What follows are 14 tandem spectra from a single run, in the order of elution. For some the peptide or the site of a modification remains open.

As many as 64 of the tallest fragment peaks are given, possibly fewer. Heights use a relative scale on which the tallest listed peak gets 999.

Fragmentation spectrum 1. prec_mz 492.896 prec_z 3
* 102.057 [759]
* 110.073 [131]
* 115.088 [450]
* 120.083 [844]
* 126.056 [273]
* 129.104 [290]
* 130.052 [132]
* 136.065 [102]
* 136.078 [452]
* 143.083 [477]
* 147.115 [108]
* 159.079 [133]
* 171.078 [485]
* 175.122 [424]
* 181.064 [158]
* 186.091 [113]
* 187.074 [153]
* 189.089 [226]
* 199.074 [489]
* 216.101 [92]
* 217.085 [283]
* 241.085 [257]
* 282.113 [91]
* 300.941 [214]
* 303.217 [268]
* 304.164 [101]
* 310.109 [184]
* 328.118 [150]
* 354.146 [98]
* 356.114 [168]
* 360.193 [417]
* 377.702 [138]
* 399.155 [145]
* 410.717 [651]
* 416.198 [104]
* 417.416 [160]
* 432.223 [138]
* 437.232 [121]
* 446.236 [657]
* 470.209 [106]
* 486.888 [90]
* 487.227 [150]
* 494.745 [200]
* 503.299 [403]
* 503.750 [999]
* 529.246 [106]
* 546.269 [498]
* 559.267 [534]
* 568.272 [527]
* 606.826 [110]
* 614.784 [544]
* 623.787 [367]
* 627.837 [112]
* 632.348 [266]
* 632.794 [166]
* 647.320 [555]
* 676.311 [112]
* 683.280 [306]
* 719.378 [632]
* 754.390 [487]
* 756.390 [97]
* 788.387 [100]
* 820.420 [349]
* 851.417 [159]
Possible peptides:
#1 TN(+0.98)HNSAGFTNQER (prob. 0.85)
#2 TNHN(+0.98)SAGFTNQER (prob. 0.10)
Formula: C59H89N21O24; Explained intensity: 29%; Backbone bonds with an ion: 9 of 12; Neutral mass: 1475.666 Da
Peak annotations (best match): F immonium at 120.08, E immonium at 102.06, y5 at 647.32, y4 at 546.27, b2-18 at 199.07, y1 at 175.12, b7 at 683.28, b2 at 217.09, a2 at 189.09, y7 at 851.42, parent-17^3 at 487.23, y3 at 432.22, H immonium at 110.07, y4-17 at 529.25, y2 at 304.16, b3 at 354.15, int(SAG) at 216.10, parent-18^3 at 486.89

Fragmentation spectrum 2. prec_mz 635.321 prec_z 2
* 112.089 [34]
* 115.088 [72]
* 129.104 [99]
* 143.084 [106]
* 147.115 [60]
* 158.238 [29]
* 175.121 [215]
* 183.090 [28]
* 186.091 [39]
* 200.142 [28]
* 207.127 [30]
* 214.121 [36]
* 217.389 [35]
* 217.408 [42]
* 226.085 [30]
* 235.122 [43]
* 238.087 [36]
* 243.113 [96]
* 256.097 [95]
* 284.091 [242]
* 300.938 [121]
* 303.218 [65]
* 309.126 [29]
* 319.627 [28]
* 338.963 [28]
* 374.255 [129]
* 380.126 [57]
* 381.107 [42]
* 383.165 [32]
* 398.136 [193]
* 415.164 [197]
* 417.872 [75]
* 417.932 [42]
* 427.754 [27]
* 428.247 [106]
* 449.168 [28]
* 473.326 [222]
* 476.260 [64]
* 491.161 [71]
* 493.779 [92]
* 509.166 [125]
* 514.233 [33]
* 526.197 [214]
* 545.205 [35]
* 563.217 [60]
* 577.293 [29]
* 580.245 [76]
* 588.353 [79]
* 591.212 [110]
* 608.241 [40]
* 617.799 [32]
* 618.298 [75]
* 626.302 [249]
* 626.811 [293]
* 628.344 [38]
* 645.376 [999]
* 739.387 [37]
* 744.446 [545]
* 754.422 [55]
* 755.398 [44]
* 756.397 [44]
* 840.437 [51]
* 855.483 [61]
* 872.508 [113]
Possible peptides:
#1 N(-17.03)GENQVGDVAKR (prob. 0.70)
#2 none of these (prob. 0.30)
Neutral mass: 1268.627 Da
Peak annotations: y6 at 645.38, y7 at 744.45, parent-17^2 at 626.81, b3 at 284.09, y4 at 473.33, y1 at 175.12, b5 at 526.20, b4 at 398.14, y3 at 374.26, b5-17 at 509.17, y8 at 872.51, y8-17^2 at 428.25, int(NQ) at 243.11, a3 at 256.10, y9^2 at 493.78, y5 at 588.35, y2 at 303.22, y8-17 at 855.48, b4-18 at 380.13, b4-17 at 381.11, b6-17 at 608.24, y6-17 at 628.34, R-17 immonium at 112.09, int(AK) at 200.14, y8-18^2 at 427.75

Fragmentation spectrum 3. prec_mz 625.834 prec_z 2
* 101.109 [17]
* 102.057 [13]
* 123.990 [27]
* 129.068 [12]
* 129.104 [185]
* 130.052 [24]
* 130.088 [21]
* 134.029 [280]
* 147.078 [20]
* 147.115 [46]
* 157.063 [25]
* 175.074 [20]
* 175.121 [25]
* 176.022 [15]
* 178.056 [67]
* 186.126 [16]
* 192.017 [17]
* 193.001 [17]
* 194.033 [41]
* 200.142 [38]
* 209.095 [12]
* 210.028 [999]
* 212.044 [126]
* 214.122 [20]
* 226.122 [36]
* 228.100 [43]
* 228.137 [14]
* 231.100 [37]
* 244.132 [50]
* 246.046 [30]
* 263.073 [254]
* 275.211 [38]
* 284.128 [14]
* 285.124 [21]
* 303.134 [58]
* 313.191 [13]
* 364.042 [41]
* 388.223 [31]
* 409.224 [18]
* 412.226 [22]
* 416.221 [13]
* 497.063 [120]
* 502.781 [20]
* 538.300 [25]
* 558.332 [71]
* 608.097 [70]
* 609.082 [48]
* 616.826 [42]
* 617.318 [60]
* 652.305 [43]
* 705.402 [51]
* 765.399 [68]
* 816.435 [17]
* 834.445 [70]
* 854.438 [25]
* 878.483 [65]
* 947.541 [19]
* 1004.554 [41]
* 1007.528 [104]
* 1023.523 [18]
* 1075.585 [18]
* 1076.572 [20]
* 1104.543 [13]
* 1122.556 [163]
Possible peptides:
#1 SSAGIEFPADKK with an M+1 precursor (prob. 0.99)
Formula: C55H88N14O19; Explained intensity: 22%; Backbone bonds with an ion: 8 of 11; Taxon: Leuconostoc gelidum; Neutral mass: 1249.653 Da (M+1 peak)
Peak annotations: y1-18 at 129.10, y5 at 558.33, y7 at 834.45, b4 at 303.13, y6 at 705.40, y1 at 147.12, b3-18 at 228.10, y9 at 1004.55, y2 at 275.21, a5 at 388.22, b2-18 at 157.06, y10^2 at 538.30, b4-18 at 285.12, y1-17 at 130.09, b2 at 175.07, a2 at 147.08, y9^2 at 502.78, y10 at 1075.59, y7-18 at 816.44, K immonium at 101.11, E immonium at 102.06, b5 at 416.22

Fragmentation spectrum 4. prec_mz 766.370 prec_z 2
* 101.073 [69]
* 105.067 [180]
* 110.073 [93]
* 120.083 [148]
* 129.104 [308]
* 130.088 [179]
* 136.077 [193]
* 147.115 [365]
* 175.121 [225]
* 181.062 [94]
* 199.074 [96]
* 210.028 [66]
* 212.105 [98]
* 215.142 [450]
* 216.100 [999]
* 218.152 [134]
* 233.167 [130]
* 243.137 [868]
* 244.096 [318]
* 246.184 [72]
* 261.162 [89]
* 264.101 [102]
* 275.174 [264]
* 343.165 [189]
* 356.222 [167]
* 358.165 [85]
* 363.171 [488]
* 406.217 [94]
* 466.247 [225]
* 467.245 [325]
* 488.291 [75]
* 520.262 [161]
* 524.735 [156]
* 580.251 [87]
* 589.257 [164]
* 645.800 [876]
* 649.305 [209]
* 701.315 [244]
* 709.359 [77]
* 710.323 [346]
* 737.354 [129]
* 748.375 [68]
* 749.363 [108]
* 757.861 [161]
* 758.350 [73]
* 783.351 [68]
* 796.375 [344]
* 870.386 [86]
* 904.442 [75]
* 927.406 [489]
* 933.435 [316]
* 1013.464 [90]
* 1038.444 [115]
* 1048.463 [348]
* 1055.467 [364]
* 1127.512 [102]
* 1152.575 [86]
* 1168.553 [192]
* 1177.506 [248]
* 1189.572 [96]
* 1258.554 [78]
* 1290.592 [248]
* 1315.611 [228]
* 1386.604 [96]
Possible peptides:
#1 NEVADVIEEGDN(+0.98)VK (prob. 0.45)
#2 none of these (prob. 0.55)
Neutral mass: 1530.725 Da
Peak annotations: a2 at 216.10, y1 at 147.12, b2 at 244.10, y1-18 at 129.10, b3 at 343.17, y1-17 at 130.09, parent-17^2 at 757.86, y11 at 1189.57, y8 at 904.44, y2 at 246.18

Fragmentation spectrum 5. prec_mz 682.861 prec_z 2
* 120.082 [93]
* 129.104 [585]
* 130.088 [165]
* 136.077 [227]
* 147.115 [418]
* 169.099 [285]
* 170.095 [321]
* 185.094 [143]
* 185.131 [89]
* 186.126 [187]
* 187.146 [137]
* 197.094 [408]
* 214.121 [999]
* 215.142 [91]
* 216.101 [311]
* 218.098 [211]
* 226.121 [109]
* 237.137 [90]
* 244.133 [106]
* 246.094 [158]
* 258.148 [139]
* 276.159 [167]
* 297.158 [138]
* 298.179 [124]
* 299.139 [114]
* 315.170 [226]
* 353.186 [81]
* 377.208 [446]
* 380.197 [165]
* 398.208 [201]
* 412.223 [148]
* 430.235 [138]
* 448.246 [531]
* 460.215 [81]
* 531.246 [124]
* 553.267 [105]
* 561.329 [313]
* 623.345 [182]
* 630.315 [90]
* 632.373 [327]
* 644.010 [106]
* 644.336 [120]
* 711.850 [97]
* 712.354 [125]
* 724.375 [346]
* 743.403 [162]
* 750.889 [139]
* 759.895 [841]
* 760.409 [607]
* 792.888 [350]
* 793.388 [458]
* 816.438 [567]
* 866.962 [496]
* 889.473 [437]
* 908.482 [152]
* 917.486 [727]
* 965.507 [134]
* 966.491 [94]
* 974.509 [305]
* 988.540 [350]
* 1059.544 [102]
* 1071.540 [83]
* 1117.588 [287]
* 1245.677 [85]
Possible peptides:
#1 TQRYAPEKNEK with an M+1 precursor (prob. 0.45)
#2 none of these (prob. 0.55)
Neutral mass: 1363.707 Da (M+1 peak)
Peak annotations: y1-18 at 129.10, y1 at 147.12, b8 at 974.51, Y immonium at 136.08, y5-18^2 at 315.17, y2 at 276.16, y1-17 at 130.09, y2-18 at 258.15, y5-17 at 630.32, b9-17 at 1071.54

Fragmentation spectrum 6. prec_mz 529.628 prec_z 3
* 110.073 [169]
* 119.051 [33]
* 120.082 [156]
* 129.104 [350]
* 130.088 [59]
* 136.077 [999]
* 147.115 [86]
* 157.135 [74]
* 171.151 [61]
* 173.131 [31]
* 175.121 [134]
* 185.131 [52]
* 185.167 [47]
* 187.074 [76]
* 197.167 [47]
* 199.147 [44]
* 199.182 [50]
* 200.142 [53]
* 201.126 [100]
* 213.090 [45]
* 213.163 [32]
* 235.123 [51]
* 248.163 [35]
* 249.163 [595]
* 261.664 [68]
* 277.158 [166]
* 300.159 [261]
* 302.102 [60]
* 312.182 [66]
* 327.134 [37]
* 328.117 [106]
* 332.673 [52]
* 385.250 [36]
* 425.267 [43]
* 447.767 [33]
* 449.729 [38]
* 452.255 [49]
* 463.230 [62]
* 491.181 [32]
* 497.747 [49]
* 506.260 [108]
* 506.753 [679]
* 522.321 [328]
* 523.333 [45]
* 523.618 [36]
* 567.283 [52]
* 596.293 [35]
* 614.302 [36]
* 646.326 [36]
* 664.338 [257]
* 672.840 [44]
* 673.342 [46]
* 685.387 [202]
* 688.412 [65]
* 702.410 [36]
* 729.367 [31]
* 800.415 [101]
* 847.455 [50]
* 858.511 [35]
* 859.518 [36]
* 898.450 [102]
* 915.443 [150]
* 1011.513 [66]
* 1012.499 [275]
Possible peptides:
#1 KLGELFPHPN(+0.98)GFTK with an M+1 precursor (prob. 0.70)
#2 none of these (prob. 0.30)
Neutral mass: 1585.862 Da (M+1 peak)
Peak annotations: y1-18 at 129.10, y6 at 664.34, H immonium at 110.07, F immonium at 120.08, y8 at 898.45, y1 at 147.12, b6 at 688.41, y1-17 at 130.09, y5 at 567.28, y6^2 at 332.67, y4 at 452.26, y12^2+i at 673.34, b5-18 at 523.33, y12^2 at 672.84, y8^2 at 449.73, y6-18 at 646.33, parent-17^3 at 523.62, y2 at 248.16

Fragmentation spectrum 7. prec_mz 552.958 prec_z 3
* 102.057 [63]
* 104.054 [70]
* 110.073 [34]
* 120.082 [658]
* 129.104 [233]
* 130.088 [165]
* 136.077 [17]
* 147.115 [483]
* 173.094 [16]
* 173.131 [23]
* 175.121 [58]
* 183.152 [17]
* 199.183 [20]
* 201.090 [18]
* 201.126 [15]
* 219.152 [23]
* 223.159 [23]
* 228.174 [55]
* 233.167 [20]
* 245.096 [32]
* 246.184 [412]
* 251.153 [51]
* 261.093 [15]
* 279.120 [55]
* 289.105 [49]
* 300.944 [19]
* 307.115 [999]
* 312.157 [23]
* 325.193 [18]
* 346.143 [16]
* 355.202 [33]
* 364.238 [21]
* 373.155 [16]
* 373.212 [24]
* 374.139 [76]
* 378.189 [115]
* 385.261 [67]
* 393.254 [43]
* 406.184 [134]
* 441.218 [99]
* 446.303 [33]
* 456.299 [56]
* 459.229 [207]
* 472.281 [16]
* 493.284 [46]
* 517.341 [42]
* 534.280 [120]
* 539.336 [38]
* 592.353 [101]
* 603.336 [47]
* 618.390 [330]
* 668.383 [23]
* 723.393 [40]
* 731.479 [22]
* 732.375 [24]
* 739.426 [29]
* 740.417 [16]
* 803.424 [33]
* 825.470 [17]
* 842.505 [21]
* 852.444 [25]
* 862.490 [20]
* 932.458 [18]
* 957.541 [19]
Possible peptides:
#1 HLIEVMEAEM(+15.99)APIR with an M+2 precursor (prob. 0.90)
Formula: C71H119N19O22S2; Explained intensity: 15%; Backbone bonds with an ion: 11 of 13; Taxon: Leuconostoc gelidum; Neutral mass: 1655.852 Da (M+2 peak)
Peak annotations: b5 at 592.35, M immonium at 104.05, y3 at 385.26, E immonium at 102.06, y1 at 175.12, y4 at 456.30, b2 at 251.15, y5 at 603.34, b4 at 493.28, b6 at 723.39, y5-64 at 539.34, H immonium at 110.07, y7 at 803.42, b7 at 852.44, y6 at 732.38, y6-64 at 668.38, a2 at 223.16, b3 at 364.24, y8 at 932.46

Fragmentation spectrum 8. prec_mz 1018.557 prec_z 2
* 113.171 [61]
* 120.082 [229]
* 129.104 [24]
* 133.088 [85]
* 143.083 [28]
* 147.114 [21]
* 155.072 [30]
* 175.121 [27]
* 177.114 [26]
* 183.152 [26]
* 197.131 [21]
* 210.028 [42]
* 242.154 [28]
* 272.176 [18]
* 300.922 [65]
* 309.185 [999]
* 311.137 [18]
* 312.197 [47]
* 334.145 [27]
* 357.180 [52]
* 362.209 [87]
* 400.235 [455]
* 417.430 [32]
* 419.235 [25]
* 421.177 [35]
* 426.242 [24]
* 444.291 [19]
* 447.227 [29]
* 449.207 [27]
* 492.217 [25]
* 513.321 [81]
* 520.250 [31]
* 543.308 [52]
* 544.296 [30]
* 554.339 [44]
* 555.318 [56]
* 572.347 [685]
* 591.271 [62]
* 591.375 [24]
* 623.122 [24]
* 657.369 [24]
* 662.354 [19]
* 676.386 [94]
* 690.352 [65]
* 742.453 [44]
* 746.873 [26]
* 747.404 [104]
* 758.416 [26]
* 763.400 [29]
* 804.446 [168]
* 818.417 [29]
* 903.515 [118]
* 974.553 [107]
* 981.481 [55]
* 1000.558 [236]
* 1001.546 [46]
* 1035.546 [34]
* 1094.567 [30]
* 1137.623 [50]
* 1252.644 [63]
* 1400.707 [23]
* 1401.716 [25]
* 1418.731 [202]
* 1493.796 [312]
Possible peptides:
#1 AAVDYAVQYIPQRSLPDK with an M+2 precursor (prob. 0.65)
#2 none of these (prob. 0.35)
Neutral mass: 2035.099 Da (M+2 peak)
Peak annotations: b7 at 690.35, b9 at 981.48, b4 at 357.18, b5 at 520.25, b10 at 1094.57, b8 at 818.42, b3 at 242.15, b2 at 143.08, y1-18 at 129.10, y1 at 147.11

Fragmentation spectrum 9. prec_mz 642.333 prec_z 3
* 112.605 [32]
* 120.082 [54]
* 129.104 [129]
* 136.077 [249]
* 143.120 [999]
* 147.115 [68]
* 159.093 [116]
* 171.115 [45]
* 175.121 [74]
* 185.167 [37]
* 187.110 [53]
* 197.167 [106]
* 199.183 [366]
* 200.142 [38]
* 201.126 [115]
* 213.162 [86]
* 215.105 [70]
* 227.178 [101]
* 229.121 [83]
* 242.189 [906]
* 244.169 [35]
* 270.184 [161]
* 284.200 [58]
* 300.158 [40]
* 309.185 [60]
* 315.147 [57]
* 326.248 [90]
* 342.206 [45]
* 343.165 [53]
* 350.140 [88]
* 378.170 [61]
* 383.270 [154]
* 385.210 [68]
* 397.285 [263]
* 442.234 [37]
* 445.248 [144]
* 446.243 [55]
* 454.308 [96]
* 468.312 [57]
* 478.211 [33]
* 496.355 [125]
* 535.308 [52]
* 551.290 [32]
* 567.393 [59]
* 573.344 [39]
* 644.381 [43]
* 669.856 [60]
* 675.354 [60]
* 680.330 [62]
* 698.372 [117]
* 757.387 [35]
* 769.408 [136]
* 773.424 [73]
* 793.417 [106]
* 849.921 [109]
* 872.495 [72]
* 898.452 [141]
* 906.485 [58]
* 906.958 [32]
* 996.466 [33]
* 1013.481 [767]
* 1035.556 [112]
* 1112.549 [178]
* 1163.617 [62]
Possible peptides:
#1 IIDAYWQYVEAKPNSK (prob. 0.90)
Formula: C90H133N21O26; Explained intensity: 25%; Backbone bonds with an ion: 11 of 15; Neutral mass: 1923.977 Da
Peak annotations: a2 at 199.18, Y immonium at 136.08, y4 at 445.25, y1-18 at 129.10, W immonium at 159.09, y9 at 1035.56, y14^2 at 849.92, b2 at 227.18, int(DAY) at 350.14, y7 at 773.42, y8 at 872.50, y1 at 147.12, y10 at 1163.62, y11^2 at 675.35, b3 at 342.21, y6 at 644.38, int(IDA) at 300.16, y5 at 573.34, int(YWQ) at 478.21

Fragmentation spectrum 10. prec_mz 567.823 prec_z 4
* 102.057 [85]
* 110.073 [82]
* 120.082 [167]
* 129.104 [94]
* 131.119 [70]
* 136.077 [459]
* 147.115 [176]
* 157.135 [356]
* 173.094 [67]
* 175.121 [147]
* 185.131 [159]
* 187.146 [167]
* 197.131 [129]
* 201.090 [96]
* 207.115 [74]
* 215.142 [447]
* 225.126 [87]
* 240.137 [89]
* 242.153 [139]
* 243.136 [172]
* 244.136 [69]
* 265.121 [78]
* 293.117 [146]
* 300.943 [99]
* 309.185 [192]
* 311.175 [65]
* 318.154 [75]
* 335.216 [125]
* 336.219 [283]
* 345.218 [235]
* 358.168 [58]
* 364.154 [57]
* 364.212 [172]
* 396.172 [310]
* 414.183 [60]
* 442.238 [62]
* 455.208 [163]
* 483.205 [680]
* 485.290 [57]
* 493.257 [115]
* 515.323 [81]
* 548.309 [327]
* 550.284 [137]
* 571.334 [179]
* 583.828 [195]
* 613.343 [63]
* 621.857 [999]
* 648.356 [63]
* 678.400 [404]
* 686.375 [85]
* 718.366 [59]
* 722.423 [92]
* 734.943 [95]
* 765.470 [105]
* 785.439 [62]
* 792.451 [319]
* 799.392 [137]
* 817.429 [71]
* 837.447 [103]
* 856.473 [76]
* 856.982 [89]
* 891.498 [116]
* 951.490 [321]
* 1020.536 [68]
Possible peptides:
#1 LQAELEDLITNQRPEITKR with an M+1 precursor (prob. 0.99)
Formula: C97H167N29O33; Explained intensity: 27%; Backbone bonds with an ion: 9 of 18; Neutral mass: 2267.263 Da (M+1 peak)
Peak annotations: y10^2 at 621.86, y11^2 at 678.40, y13^2 at 792.45, y9^2 at 571.33, y1 at 175.12, b2 at 242.15, b7 at 799.39, y12^2 at 734.94, y14^2 at 856.98, b2-17 at 225.13, E immonium at 102.06, y10-17^2 at 613.34, b4 at 442.24, int(LED) at 358.17

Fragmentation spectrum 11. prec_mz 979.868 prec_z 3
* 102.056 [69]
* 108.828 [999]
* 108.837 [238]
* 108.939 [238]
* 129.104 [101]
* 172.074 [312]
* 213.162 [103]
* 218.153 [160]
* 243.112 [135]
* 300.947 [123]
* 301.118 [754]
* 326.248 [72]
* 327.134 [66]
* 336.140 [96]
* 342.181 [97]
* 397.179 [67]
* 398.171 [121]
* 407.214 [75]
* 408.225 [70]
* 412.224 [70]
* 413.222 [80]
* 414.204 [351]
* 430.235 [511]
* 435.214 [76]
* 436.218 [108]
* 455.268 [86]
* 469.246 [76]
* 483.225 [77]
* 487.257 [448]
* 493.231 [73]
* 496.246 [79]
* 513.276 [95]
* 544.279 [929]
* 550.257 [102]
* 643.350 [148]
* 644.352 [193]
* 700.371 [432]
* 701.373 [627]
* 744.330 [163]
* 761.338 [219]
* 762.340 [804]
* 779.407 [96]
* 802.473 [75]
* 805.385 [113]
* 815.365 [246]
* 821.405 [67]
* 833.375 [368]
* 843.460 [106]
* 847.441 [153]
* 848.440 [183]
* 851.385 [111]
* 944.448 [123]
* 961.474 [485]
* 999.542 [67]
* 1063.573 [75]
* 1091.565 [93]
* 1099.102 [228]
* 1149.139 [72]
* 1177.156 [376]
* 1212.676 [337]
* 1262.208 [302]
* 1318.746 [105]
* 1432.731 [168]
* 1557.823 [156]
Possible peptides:
#1 NGEIVAGVAQNVVKPTENNTVYTLHLR with an M+1 precursor (prob. 0.90)
Formula: C128H210N38O41; Explained intensity: 28%; Backbone bonds with an ion: 11 of 26; Taxon: Leuconostoc gelidum; Neutral mass: 2936.582 Da (M+1 peak)
Peak annotations: b3 at 301.12, y21^2 at 1177.16, b4 at 414.20, y22^2 at 1212.68, b2 at 172.07, y23^2 at 1262.21, y19^2 at 1099.10, y13 at 1557.82, y14^2 at 843.46, y24^2 at 1318.75, int(QNV) at 342.18, y13^2 at 779.41, b5 at 513.28, int(VAQN) at 413.22, b5-17 at 496.25, y18^2 at 1063.57, y6 at 802.47, E immonium at 102.06, b4-17 at 397.18, y17^2 at 999.54

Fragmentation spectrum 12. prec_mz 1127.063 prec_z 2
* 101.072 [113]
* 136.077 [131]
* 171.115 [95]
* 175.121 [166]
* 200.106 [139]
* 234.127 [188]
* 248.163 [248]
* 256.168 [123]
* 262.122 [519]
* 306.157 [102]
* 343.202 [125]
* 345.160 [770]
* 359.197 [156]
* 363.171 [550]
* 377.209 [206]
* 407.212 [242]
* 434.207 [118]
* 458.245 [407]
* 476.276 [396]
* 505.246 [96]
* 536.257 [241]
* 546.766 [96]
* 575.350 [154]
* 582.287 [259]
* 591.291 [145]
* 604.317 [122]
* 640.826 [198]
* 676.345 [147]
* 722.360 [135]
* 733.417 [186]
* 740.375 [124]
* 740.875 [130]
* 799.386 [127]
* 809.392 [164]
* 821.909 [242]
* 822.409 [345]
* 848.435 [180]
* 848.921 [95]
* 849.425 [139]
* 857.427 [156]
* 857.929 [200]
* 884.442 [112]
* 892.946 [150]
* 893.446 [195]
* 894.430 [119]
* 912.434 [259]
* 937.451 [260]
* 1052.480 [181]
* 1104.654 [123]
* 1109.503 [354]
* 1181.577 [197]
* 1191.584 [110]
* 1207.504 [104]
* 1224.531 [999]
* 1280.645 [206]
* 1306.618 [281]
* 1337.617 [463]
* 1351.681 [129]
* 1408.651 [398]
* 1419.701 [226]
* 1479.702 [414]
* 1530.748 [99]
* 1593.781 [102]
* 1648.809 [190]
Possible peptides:
#1 NFTIQTQLDDDLDSAVVETK with an M+1 precursor (prob. 0.99)
Formula: C96H154N24O38; Explained intensity: 36%; Backbone bonds with an ion: 11 of 19; Neutral mass: 2252.111 Da (M+1 peak)
Peak annotations: b3-18 at 345.16, b3 at 363.17, b2 at 262.12, b4-18 at 458.25, y4 at 476.28, y12 at 1306.62, y2 at 248.16, y13 at 1419.70, y3 at 377.21, y15 at 1648.81, a2 at 234.13, y7 at 733.42, y3-18 at 359.20, y5 at 575.35, int(TIQ) at 343.20, b5 at 604.32, Q immonium at 101.07, y11 at 1191.58, y14-17 at 1530.75

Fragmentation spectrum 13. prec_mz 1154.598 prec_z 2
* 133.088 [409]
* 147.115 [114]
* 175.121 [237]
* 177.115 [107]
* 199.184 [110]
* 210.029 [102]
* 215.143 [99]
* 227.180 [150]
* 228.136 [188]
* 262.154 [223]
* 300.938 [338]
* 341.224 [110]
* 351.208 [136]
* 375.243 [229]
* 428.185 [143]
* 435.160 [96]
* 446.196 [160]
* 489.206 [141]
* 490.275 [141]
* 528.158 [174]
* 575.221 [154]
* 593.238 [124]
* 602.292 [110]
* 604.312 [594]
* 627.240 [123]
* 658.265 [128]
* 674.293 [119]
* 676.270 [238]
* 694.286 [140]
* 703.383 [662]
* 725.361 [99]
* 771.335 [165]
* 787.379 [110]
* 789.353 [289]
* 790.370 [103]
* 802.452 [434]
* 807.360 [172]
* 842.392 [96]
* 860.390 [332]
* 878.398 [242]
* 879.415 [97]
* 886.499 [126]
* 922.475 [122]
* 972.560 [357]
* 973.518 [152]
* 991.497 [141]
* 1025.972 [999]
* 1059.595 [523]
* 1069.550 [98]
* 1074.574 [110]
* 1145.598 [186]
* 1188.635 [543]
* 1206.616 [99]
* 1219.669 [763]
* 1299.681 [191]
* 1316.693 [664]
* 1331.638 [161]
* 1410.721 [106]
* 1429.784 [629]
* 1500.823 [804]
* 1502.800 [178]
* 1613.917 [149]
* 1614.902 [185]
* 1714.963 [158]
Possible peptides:
#1 SATDAM(+15.99)TLALQESGLVVNDLSR with an M+1 precursor (prob. 0.99)
Formula: C95H163N27O37S; Explained intensity: 59%; Backbone bonds with an ion: 16 of 21; Taxon: Leuconostoc gelidum; Neutral mass: 2307.181 Da (M+1 peak)
Peak annotations: y14 at 1500.82, y12 at 1316.69, y6 at 703.38, y13 at 1429.78, y5 at 604.31, y11 at 1188.64, y10 at 1059.60, y7 at 802.45, y9 at 972.56, b9-18 at 860.39, b8-18 at 789.35, b9 at 878.40, b7-18 at 676.27, y1 at 175.12, y3 at 375.24, y2 at 262.15, y12-17 at 1299.68, parent-17^2 at 1145.60, b8 at 807.36, b5 at 446.20, y16 at 1714.96, b6-18 at 575.22, y15 at 1613.92, b5-18 at 428.19, y4 at 490.28, b10 at 991.50, b7 at 694.29, b6 at 593.24, int(TL) at 215.14, int(TDAM(+15.99)) at 435.16

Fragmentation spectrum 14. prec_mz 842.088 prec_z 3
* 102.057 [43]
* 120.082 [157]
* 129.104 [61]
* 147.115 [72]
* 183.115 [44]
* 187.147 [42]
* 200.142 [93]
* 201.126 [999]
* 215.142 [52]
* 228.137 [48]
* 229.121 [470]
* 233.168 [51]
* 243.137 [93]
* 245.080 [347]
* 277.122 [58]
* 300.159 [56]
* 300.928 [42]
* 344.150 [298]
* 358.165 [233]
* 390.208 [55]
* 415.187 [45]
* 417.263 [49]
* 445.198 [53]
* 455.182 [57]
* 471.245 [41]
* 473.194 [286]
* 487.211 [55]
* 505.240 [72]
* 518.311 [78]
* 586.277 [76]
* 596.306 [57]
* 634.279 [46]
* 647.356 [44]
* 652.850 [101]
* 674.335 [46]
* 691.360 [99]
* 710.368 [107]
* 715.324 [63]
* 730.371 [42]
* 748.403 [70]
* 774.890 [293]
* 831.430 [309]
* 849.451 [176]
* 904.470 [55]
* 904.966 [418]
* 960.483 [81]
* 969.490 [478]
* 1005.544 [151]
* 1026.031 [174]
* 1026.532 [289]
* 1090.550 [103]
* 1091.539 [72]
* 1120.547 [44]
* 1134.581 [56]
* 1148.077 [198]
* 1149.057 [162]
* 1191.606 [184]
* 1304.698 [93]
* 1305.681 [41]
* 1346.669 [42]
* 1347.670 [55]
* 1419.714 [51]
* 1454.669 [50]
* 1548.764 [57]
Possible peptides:
#1 DLDELEFIEDLGEGVTTETGGRK with an M+1 precursor (prob. 0.99)
Formula: C107H171N27O43; Explained intensity: 86%; Backbone bonds with an ion: 18 of 22; Taxon: Leuconostoc gelidum; Neutral mass: 2523.242 Da (M+1 peak)
Peak annotations: a2 at 201.13, y18^2 at 969.49, b2 at 229.12, y17^2 at 904.97, int(DE) at 245.08, y16^2 at 831.43, b3 at 344.15, y15^2 at 774.89, y19^2+i at 1026.53, b4 at 473.19, int(LDE) at 358.17, y21^2 at 1148.08, y12 at 1191.61, y8 at 849.45, y19^2 at 1026.03, F immonium at 120.08, y10 at 1005.54, y14^2 at 710.37, y20^2 at 1090.55, y13^2 at 652.85, y13 at 1304.70, int(EL) at 243.14, y18-18^2 at 960.48, y5 at 518.31, b5 at 586.28, y1 at 147.12, y7 at 748.40, b6 at 715.32, y1-18 at 129.10, int(EF) at 277.12, y12^2 at 596.31, y15 at 1548.76, b4-18 at 455.18, y11 at 1134.58, int(LGE) at 300.16, int(DELE) at 487.21, int(LEF) at 390.21, a4 at 445.20, int(EL-28) at 215.14, y14 at 1419.71, y4 at 417.26, int(EDLG) at 415.19, y6 at 647.36, E immonium at 102.06

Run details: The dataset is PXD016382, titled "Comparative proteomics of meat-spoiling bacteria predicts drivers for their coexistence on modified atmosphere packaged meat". Sample conditions: material: bacterial cells; medium: meat simulation medium; time: exponential growth phase. Enzymatic digestion was performed using trypsin. Mass spectrometer Q Exactive HF-X, fragmentation HCD.